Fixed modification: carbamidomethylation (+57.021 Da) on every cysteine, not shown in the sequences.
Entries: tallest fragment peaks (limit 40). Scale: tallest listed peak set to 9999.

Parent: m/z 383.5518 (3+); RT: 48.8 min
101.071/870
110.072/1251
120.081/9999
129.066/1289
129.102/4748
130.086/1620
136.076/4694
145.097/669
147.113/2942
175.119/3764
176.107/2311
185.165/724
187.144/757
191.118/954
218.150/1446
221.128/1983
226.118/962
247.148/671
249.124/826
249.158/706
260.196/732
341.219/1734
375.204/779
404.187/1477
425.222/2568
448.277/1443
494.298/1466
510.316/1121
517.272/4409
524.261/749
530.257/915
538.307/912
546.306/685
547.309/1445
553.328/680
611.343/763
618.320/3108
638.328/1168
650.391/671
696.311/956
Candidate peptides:
1) RPGNIYSTLK | 0.99
Mods: none
Mass error: -1.2 ppm
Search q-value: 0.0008
Protein match: Raftlin (Rftn1, Q6A0D4)
Species: Mus musculus
Assignments: 129.102: y1-H2O | 136.076: Y immonium | 147.113: y1 | 425.222: b4 | 130.086: y1-NH3 | 448.277: y4 | 510.316: a5 | 538.307: b5 | 611.343: y5 | 260.196: y2

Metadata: The specimen is from Mus musculus. Sample conditions: genotype: wild type; material: intestine; extract: integral membrane fraction (carbonate-extracted); time: adult. Proteolytic enzyme: trypsin.